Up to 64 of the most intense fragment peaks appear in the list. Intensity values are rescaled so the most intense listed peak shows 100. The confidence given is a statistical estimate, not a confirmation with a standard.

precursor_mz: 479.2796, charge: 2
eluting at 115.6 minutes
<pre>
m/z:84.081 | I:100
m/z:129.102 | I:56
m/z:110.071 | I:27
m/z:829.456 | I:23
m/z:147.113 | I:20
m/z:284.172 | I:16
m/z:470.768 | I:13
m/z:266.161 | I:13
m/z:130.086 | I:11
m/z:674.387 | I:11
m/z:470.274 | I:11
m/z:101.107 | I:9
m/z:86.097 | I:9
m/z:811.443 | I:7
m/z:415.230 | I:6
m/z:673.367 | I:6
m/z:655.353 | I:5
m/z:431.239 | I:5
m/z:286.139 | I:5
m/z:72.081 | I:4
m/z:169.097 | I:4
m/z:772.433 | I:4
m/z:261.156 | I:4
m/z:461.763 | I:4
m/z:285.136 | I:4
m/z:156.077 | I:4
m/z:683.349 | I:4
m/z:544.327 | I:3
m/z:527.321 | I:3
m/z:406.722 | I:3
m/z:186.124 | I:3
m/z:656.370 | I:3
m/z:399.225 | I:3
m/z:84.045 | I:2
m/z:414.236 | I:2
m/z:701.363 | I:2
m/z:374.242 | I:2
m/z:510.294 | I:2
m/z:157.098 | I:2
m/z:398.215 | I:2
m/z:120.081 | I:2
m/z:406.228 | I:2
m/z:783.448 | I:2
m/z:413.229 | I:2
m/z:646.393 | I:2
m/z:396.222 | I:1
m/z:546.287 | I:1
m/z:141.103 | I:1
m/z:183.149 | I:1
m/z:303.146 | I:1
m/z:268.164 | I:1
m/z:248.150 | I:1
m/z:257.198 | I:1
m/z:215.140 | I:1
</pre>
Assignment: KGVELFHK
Estimated probability: 99%
Matched intensity: 94%
Neutral mass: 956.545 Da
Fragment ions: 72.081 [imm V] | 84.045 [imm E-H2O] | 84.081 [imm K-NH3] | 86.097 [imm L/I] | 101.107 [a1] | 110.071 [imm H] | 120.081 [imm F] | 129.102 [y1-H2O] | 130.086 [y1-NH3] | 147.113 [y1] | 157.098 [int. GV] | 169.097 [b2-NH3] | 186.124 [b2] | 257.198 [a3] | 266.161 [y2-H2O] | 268.164 [b3-NH3] | 284.172 [y2] | 285.136 [int. FH] | 286.139 [int. GVE] | 396.222 [b4-H2O] | 398.215 [int. LFH] | 399.225 [int. GVEL] | 406.228 [b7(2+)] | 406.722 [y7-NH3(2+)] | 413.229 [y3-H2O] | 414.236 [b4] | 415.230 [y7(2+)] | 431.239 [y3] | 470.274 [precursor-H2O(2+)] | 470.768 [precursor-NH3(2+)] | 510.294 [b5-NH3] | 527.321 [b5] | 544.327 [y4] | 646.393 [a6] | 655.353 [y5-H2O] | 656.370 [b6-H2O] | 673.367 [y5] | 674.387 [b6] | 772.433 [y6] | 783.448 [a7] | 811.443 [b7] | 829.456 [y7]

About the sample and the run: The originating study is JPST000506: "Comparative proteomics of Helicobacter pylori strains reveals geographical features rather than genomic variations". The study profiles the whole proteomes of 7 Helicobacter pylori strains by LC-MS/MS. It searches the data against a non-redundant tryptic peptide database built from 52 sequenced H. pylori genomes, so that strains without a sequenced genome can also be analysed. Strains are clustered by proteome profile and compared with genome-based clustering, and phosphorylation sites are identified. Recorded for this sample: organism: Helicobacter pylori. The proteins were cleaved with trypsin.